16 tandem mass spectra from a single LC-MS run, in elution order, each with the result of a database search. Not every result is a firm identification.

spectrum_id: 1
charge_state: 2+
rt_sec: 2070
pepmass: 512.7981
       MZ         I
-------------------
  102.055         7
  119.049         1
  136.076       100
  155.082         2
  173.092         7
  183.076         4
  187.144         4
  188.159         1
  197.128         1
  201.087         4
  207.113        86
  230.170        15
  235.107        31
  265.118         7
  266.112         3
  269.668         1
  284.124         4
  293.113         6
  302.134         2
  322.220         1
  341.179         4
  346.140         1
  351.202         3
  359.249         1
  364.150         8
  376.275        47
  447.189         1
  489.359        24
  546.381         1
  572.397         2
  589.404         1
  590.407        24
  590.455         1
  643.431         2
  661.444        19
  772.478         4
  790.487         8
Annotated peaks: 376.275 y1; 489.359 y2; 590.407 y3; 661.444 y4; 790.487 y5; 235.107 b2; 364.150 b3; 359.249 y1-NH3; 572.397 y3-H2O; 643.431 y4-H2O; 322.220 y4-H2O^2; 772.478 y5-H2O; 346.140 b3-H2O; 207.113 a2; 155.082 int(AT-H2O); 173.092 int(AT); 183.076 int(EA-H2O); 201.087 int(EA); 265.118 int(YE-CO); 284.124 int(EAT-H2O); 293.113 int(YE); 302.134 int(EAT); 102.055 E immonium; 136.076 Y immonium; 230.170 intact tag
Peptide matches:
  AYEATLK[+229.1629]	confident
Precursor error: +1.3 ppm
Protein: Albumin (ALB, P49065)
Species: Oryctolagus cuniculus

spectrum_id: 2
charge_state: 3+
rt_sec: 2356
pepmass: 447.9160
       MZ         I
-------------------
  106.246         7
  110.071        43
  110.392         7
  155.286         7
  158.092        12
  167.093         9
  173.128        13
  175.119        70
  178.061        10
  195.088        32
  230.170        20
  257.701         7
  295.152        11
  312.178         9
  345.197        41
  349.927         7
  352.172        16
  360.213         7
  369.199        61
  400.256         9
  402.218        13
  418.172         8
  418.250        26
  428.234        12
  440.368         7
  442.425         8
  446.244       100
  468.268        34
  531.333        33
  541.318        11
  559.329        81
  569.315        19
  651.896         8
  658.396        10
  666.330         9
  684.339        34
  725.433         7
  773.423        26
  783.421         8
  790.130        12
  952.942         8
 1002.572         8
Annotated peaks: 175.119 y1; 312.178 y2; 369.199 y3; 468.268 y4; 569.315 y5; 684.339 y6; 345.197 b1; 446.244 b2; 559.329 b3; 658.396 b4; 773.423 b5; 158.092 y1-NH3; 295.152 y2-NH3; 352.172 y3-NH3; 666.330 y6-H2O; 428.234 b2-H2O; 541.318 b3-H2O; 418.250 a2; 531.333 a3; 167.093 int(GH-CO); 195.088 int(GH); 110.071 H immonium; 230.170 intact tag
Peptide matches:
  [+229.1629]-DTLVN[+0.9840]TVGHR	confident
Precursor error: +0.8 ppm
Protein: Enoyl-CoA delta isomerase 1, mitochondrial (ECI1, G1U0Y6)
Species: Oryctolagus cuniculus

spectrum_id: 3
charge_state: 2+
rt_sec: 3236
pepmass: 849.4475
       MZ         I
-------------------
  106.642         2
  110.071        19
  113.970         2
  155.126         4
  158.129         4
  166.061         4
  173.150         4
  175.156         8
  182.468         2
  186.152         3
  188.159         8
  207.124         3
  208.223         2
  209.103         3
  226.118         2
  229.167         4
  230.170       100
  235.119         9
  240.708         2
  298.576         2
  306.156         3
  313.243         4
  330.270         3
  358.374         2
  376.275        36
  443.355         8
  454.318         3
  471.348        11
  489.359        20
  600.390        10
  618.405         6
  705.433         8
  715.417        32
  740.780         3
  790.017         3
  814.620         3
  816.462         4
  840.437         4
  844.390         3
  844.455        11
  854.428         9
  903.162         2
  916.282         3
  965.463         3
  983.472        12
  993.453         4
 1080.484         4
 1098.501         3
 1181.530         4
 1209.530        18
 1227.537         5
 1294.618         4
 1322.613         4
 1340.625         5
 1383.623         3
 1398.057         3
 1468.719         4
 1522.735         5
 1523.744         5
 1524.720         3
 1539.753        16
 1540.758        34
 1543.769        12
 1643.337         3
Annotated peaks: 376.275 y1; 489.359 y2; 618.405 y3; 705.433 y4; 854.428 y5; 983.472 y6; 1098.501 y7; 1227.537 y8; 1340.625 y9; 471.348 b2; 600.390 b3; 715.417 b4; 844.455 b5; 993.453 b6; 1080.484 b7; 1209.530 b8; 1322.613 b9; 965.463 y6-H2O; 454.318 b2-NH3; 330.270 a1; 443.355 a2; 816.462 a5; 1181.530 a8; 1294.618 a9; 840.437 precursor-H2O^2; 230.170 intact tag
Peptide matches:
  K[+229.1629]LEDEC[+45.9877]SELK[+229.1629]	possible
  [+229.1629]-KLEDEC[+45.9877]SELK[+229.1629]	unlikely
Same sequence; the site is what is uncertain.

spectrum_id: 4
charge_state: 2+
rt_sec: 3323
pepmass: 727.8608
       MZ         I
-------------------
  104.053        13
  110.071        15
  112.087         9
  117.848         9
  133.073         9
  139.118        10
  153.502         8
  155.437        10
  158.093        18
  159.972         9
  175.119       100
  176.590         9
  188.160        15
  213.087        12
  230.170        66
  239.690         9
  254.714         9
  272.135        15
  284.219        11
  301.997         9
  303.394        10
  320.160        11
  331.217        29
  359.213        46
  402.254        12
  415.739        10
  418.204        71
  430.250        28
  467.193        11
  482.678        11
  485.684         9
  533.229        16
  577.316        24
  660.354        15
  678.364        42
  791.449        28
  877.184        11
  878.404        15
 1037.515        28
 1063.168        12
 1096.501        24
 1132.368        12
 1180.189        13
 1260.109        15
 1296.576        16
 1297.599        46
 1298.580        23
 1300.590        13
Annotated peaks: 175.119 y1; 418.204 y3; 533.229 y4; 878.404 y7; 1096.501 y9; 359.213 b1; 430.250 b2; 577.316 b3; 678.364 b4; 791.449 b5; 1037.515 b7; 158.093 y1-NH3; 272.135 y2-H2O; 660.354 b4-H2O; 331.217 a1; 402.254 a2; 320.160 int(AFT); 104.053 M immonium; 112.087 R-NH3 immonium; 230.170 intact tag
Peptide matches:
  [+229.1629]-EAFTIMDQN[+0.9840]R	likely
  [+229.1629]-EAFTIMDQ[+0.9840]NR	unlikely
Same sequence; the site is what is uncertain.

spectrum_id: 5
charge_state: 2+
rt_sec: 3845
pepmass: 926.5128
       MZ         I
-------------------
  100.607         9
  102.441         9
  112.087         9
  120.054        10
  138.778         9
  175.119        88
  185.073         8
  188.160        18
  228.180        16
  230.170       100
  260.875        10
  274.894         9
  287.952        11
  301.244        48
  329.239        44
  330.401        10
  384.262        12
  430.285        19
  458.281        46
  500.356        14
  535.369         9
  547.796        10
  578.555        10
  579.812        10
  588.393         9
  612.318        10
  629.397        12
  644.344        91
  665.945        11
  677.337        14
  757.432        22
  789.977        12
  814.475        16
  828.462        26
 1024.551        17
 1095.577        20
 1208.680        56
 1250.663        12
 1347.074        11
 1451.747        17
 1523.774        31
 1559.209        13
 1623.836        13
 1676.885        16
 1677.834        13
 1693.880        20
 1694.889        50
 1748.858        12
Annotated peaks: 175.119 y1; 500.356 y4; 629.397 y5; 814.475 y7; 1024.551 y9; 1208.680 y11; 1523.774 y14; 329.239 b1; 458.281 b2; 644.344 b4; 757.432 b5; 828.462 b6; 1095.577 b9; 612.318 b10^2; 1451.747 b12; 384.262 y3-NH3; 301.244 a1; 430.285 a2; 112.087 R-NH3 immonium; 230.170 intact tag
Peptide matches:
  [+229.1629]-VEADLAGH[+15.9949]GQEVLIR	possible
  [+229.1629]-VEADIAGH[+15.9949]GQEVLIR	unlikely
These differ only by I and L, which have the same mass.

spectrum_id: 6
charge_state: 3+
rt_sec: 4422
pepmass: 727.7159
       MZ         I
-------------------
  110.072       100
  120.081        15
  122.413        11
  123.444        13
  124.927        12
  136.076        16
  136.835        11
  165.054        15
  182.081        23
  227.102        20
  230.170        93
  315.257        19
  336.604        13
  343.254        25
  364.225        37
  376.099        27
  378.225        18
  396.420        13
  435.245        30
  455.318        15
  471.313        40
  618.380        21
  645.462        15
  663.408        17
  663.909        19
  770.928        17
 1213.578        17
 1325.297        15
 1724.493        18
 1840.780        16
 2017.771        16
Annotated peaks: 182.081 y1; 1213.578 y8; 343.254 b1; 471.313 b2; 618.380 b3; 378.225 b4^2; 435.245 b5^2; 663.408 b7^2; 315.257 a1; 227.102 int(PE); 376.099 int(PEC[+45.9877]); 455.318 int(K[+229.1629]P); 110.072 H immonium; 120.081 F immonium; 136.076 Y immonium; 230.170 intact tag; 663.909 b7^2 M+1
Peptide matches:
  [+229.1629]-LQFHNVK[+229.1629]PEC[+45.9877]LDAY	confident
Precursor error: +4.3 ppm
Termini: one end was not made by the enzyme

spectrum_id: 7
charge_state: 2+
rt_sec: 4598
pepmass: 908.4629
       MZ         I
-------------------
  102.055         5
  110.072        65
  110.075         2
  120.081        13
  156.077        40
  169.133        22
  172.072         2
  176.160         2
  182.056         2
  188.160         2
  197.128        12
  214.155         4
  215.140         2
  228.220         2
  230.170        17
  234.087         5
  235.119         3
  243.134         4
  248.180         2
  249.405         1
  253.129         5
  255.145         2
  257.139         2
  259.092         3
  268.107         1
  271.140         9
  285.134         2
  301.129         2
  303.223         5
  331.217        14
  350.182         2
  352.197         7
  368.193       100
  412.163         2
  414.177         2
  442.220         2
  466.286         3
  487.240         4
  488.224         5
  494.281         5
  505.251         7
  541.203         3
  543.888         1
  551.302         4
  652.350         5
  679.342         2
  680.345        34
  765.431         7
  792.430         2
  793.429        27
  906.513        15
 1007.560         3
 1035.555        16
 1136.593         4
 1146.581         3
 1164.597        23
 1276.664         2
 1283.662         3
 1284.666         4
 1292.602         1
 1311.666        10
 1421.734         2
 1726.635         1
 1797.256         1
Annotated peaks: 156.077 y1; 255.145 y2; 368.193 y3; 505.251 y4; 331.217 b1; 494.281 b2; 551.302 b3; 680.345 b4; 793.429 b5; 906.513 b6; 1035.555 b7; 1164.597 b8; 1311.666 b9; 350.182 y3-H2O; 487.240 y4-H2O; 1146.581 b8-H2O; 303.223 a1; 466.286 a2; 652.350 a4; 765.431 a5; 1007.560 a7; 215.140 int(EI-CO); 243.134 int(EI); 257.139 int(FH-CO); 259.092 int(EE); 285.134 int(FH); 414.177 int(EFH); 102.055 E immonium; 110.072 H immonium; 120.081 F immonium; 230.170 intact tag
Peptide matches:
  [+229.1629]-TYGEILEEFHP[+15.9949]VH	likely

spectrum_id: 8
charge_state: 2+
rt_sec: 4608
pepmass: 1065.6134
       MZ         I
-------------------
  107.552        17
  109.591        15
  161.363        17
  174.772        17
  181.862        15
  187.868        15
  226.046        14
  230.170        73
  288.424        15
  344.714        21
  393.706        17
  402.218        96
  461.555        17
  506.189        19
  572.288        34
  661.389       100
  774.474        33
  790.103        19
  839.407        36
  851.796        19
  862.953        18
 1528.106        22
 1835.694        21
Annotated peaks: 661.389 y4; 774.474 y5; 402.218 b2; 572.288 b4; 839.407 b7; 230.170 intact tag
Peptide matches:
  [+229.1629]-GDP[+15.9949]GPP[+15.9949]GPPPIILPGMK[+229.1629]	unlikely

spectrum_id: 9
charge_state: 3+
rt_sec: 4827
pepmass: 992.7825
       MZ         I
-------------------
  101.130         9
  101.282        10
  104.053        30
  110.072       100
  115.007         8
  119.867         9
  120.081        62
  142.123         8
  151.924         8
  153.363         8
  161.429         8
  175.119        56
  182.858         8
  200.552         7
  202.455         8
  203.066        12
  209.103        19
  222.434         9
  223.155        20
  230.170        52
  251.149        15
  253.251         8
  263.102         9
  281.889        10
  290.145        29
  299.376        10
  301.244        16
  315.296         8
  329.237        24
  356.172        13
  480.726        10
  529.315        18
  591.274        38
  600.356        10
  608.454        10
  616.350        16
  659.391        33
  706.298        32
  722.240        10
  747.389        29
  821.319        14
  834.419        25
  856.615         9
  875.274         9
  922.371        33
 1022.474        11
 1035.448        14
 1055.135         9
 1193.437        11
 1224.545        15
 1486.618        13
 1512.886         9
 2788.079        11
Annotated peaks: 175.119 y1; 290.145 y2; 591.274 y5; 706.298 y6; 821.319 y7; 922.371 y8; 1035.448 y9; 329.237 b1; 529.315 b3; 616.350 b4; 747.389 b5; 834.419 b6; 1022.474 b8; 1224.545 b10; 1486.618 b12; 301.244 a1; 203.066 int(SD); 209.103 int(AH); 223.155 int(HI-CO); 251.149 int(HI); 263.102 int(DF); 356.172 int(FAH); 104.053 M immonium; 110.072 H immonium; 120.081 F immonium; 230.170 intact tag
Peptide matches:
  [+229.1629]-VAESMSMGSDFDVFAHITN[+0.9840]DTAEDR picked at isotope +1	probable
Protein: Protein-glutamine gamma-glutamyltransferase 2 (TGM2, A0A5F9DES5)
Species: Oryctolagus cuniculus

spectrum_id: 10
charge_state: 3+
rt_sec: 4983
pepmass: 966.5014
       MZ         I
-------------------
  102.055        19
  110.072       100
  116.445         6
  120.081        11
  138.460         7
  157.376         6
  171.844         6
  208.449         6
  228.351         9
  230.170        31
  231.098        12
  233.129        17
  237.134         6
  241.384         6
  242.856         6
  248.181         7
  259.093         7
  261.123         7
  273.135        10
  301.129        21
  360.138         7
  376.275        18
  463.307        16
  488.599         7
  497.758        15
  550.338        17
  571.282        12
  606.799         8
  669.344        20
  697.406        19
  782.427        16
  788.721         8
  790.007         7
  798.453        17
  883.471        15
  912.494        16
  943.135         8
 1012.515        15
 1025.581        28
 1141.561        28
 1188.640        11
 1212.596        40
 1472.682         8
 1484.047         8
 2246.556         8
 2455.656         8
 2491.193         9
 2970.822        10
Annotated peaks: 376.275 y1; 463.307 y2; 550.338 y3; 697.406 y4; 798.453 y5; 912.494 y6; 1025.581 y7; 1188.640 y8; 669.344 b3; 782.427 b4; 883.471 b5; 1012.515 b6; 1141.561 b7; 1212.596 b8; 231.098 int(TE); 233.129 int(PY-CO); 237.134 int(VH); 259.093 int(EE); 261.123 int(PY); 273.135 int(HY-CO); 301.129 int(HY); 360.138 int(TEE); 102.055 E immonium; 110.072 H immonium; 120.081 F immonium; 230.170 intact tag
Peptide matches:
  [+229.1629]-YFEITEEAPYVHYLNTFSSK[+229.1629] picked at isotope +1	confident
Protein: Coronin (CORO6, G1TV28)
Species: Oryctolagus cuniculus

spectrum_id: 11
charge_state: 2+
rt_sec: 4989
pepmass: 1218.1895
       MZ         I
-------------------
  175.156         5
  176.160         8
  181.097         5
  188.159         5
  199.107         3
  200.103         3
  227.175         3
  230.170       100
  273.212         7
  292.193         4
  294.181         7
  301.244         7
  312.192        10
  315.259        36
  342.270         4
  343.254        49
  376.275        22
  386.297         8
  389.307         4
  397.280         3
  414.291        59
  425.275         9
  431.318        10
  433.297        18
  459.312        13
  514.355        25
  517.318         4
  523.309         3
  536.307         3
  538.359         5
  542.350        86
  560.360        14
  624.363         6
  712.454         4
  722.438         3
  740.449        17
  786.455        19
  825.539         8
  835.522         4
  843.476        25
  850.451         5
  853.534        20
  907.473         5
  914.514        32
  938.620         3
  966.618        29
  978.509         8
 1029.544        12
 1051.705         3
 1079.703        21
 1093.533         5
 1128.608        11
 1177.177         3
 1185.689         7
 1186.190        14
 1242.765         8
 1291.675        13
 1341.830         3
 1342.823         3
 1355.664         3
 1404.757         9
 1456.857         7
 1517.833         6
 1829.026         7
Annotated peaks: 376.275 y1; 523.309 y2; 624.363 y3; 850.451 y5; 907.473 y6; 978.509 y7; 1093.533 y8; 1355.664 y10; 343.254 b1; 414.291 b2; 542.350 b3; 740.449 b5; 853.534 b6; 966.618 b7; 1079.703 b8; 1242.765 b9; 1341.830 b10; 1456.857 b11; 459.312 y2-CH4SO; 560.360 y3-CH4SO; 786.455 y5-CH4SO; 843.476 y6-CH4SO; 914.514 y7-CH4SO; 1029.544 y8-CH4SO; 1128.608 y9-CH4SO; 1291.675 y10-CH4SO; 1404.757 y11-CH4SO; 1517.833 y12-CH4SO; 1829.026 y15-CH4SO; 722.438 b5-H2O; 835.522 b6-H2O; 315.259 a1; 386.297 a2; 514.355 a3; 712.454 a5; 825.539 a6; 938.620 a7; 1051.705 a8; 1185.689 precursor-CH4SO^2; 181.097 int(PT-H2O); 199.107 int(PT); 200.103 int(AQ); 227.175 int(LL); 294.181 int(PTL-H2O); 312.192 int(PTL); 425.275 int(PTLL); 538.359 int(PTLLL); 230.170 intact tag; 1186.190 precursor-CH4SO^2 M+1; 1342.823 b10 M+1
Peptide matches:
  [+229.1629]-IAQPTLLLYVDAGPETM[+15.9949]K[+229.1629] picked at isotope +1	confident
Protein: Adenylate kinase 1 (AK1, A0A5F9D3K5)
Species: Oryctolagus cuniculus

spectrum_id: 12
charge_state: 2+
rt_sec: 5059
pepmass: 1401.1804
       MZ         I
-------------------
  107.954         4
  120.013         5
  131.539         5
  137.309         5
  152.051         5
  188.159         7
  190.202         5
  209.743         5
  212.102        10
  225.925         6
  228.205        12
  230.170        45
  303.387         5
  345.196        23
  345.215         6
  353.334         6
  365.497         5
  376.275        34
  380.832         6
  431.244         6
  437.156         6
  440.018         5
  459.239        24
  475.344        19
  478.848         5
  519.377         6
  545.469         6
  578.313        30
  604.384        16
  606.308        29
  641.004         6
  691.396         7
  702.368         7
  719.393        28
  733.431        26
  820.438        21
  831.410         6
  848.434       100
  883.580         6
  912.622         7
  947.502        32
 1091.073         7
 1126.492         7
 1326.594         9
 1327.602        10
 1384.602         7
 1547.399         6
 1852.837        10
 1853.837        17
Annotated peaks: 376.275 y1; 475.344 y2; 604.384 y3; 733.431 y4; 1126.492 y7; 1852.837 y14; 345.196 b1; 459.239 b2; 606.308 b3; 719.393 b4; 848.434 b5; 947.502 b6; 702.368 b4-NH3; 831.410 b5-NH3; 431.244 a2; 578.313 a3; 691.396 a4; 820.438 a5; 212.102 int(PN); 230.170 intact tag; 1853.837 y14 M+1
Peptide matches:
  [+229.1629]-DNFLEVPNLSDSLC[+45.9877]EDEEVK[+229.1629] picked at isotope +2	probable
Protein: Protein phosphatase 1 regulatory subunit 3A (PPP1R3A, Q00756)
Species: Oryctolagus cuniculus

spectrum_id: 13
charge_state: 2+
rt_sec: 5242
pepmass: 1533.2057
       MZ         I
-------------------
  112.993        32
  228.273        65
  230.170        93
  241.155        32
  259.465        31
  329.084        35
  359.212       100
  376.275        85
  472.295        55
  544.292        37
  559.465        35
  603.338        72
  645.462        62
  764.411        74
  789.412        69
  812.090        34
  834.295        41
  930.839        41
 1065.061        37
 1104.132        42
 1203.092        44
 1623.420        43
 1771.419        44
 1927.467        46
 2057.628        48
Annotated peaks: 376.275 y1; 764.411 y4; 359.212 b1; 472.295 b2; 603.338 b3; 789.412 b4; 544.292 int(IMWI); 230.170 intact tag
Peptide matches:
  [+229.1629]-EIMWINDC[+45.9877]EEEELLYDWSDK[+229.1629] picked at isotope +1	probable
  [+229.1629]-EIMWIN[+0.9840]DC[+45.9877]EEEELLYDWSDK[+229.1629]	unlikely
The 1 Da shift has two readings: isotope or deamidation.
Protein: Desmoplakin (DSP, G1T4V7)
Species: Oryctolagus cuniculus

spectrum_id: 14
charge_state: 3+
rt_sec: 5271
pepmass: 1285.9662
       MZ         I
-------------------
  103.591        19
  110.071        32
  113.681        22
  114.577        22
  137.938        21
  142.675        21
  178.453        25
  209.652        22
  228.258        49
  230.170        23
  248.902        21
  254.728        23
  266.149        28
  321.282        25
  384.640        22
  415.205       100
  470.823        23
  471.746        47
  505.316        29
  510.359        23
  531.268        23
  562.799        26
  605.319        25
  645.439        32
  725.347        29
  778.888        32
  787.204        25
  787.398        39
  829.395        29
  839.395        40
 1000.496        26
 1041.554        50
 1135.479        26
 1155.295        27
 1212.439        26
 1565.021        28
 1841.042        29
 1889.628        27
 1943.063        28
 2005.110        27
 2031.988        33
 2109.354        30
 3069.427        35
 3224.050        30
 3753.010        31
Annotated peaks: 505.316 y2; 725.347 y4; 839.395 y5; 829.395 b5; 415.205 b5^2; 471.746 b6^2; 1041.554 b7; 562.799 b8-H2O^2; 787.398 b12-H2O^2; 110.071 H immonium; 230.170 intact tag
Peptide matches:
  [+229.1629]-DAFEHIVTQFSSVPVSVVSDSYDIYNAC[+45.9877]EK[+229.1629] picked at isotope +2	possible

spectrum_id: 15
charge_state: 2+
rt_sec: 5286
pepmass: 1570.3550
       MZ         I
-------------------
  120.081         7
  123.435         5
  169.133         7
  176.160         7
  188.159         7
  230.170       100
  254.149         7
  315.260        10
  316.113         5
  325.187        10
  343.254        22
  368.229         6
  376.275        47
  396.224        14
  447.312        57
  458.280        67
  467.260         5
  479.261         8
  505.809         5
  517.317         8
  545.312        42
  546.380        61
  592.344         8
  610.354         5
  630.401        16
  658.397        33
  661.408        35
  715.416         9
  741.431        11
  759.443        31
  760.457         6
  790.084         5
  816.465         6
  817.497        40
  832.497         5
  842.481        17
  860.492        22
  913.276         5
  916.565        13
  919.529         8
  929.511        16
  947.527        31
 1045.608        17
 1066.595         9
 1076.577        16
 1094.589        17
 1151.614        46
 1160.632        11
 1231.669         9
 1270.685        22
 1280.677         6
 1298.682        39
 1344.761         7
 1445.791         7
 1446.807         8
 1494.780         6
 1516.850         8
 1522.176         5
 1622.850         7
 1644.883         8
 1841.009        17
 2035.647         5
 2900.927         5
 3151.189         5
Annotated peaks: 376.275 y1; 447.312 y2; 546.380 y3; 661.408 y4; 817.497 y6; 916.565 y7; 1045.608 y8; 1160.632 y9; 1231.669 y10; 1344.761 y11; 1445.791 y12; 1516.850 y13; 1841.009 y17; 343.254 b1; 458.280 b2; 545.312 b3; 658.397 b4; 759.443 b5; 860.492 b6; 947.527 b7; 1094.589 b8; 1151.614 b9; 1298.682 b10; 1622.850 b14; 741.431 b5-H2O; 842.481 b6-H2O; 929.511 b7-H2O; 1076.577 b8-H2O; 1280.677 b10-H2O; 315.260 a1; 517.317 a3; 630.401 a4; 832.497 a6; 919.529 a7; 1066.595 a8; 1270.685 a10; 254.149 int(PVG); 316.113 int(ADE); 325.187 int(PVGA); 396.224 int(PVGAA); 120.081 F immonium; 230.170 intact tag
Peptide matches:
  [+229.1629]-LDSLTTSFGFPVGAATLADEVGVDVAK[+229.1629] picked at isotope +1	confident
Protein: Trifunctional enzyme subunit alpha, mitochondrial (HADHA, G1SXX5)
Species: Oryctolagus cuniculus

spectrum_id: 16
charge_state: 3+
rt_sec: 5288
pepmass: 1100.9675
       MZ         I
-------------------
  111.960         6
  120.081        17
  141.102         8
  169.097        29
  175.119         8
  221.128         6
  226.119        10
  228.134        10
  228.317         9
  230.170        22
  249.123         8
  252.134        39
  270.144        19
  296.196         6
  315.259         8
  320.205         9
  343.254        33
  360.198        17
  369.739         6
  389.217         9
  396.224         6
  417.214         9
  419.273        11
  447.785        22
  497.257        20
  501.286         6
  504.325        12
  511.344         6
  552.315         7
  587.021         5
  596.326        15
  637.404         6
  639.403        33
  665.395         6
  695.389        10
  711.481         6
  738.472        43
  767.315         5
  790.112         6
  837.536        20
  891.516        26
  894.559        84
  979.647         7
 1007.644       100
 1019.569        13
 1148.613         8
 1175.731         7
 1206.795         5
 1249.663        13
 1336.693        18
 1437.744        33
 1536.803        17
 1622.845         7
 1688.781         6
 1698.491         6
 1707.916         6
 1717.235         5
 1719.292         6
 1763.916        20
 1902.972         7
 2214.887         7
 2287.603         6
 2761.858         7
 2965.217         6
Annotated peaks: 175.119 y1; 360.198 y3; 497.257 y4; 596.326 y5; 695.389 y6; 891.516 y8; 1019.569 y9; 1148.613 y10; 1249.663 y11; 1336.693 y12; 1437.744 y13; 1536.803 y14; 1763.916 y17; 343.254 b1; 511.344 b3; 639.403 b5; 738.472 b6; 837.536 b7; 894.559 b8; 1007.644 b9; 1175.731 b11; 389.217 y7-NH3^2; 315.259 a1; 979.647 a9; 141.102 int(PA-CO); 169.097 int(PA); 221.128 int(TF-CO); 226.119 int(QP); 228.134 int(GAV); 249.123 int(TF); 252.134 int(PAT-H2O); 270.144 int(PAT); 296.196 int(PVV); 396.224 int(PAGAV); 417.214 int(PATF); 120.081 F immonium; 230.170 intact tag
Peptide matches:
  [+229.1629]-LPAGAVVGIPATFLGGLVTSTEQPVVVHGQR picked at isotope +1	confident
Protein: Transmembrane protein 177 (TMEM177, G1TRC1)
Species: Oryctolagus cuniculus

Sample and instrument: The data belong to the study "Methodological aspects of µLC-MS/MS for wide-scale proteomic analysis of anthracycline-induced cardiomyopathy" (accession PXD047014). Sample from Oryctolagus cuniculus. The study tests whether microflow LC-MS/MS can replace nanoflow LC-MS/MS for deep TMT-based proteomics, applied to rabbit left ventricular myocardium from severe daunorubicin-induced cardiomyopathy. Three daunorubicin-treated and three saline control rabbits were TMT-labelled, pooled, and analysed after 1D or 2D (high-pH fractionation) separation. LV myocardium lysed in SDC/urea, TCEP/MMTS, acetone precipitation, Lys-C/trypsin digestion, TMT 10-plex labelling and pooling, high-pH reversed-phase fractionation, microflow (HALO C18, 1 mm) or nanoflow LC on Q Exactive Plus, positive mode MS2. The sample: strain: New Zealand White; material: left ventricular myocardium; tmt channels: daunorubicin-treated and saline control, 3 animals each. Digestion enzyme: trypsin. Fragmentation type: HCD.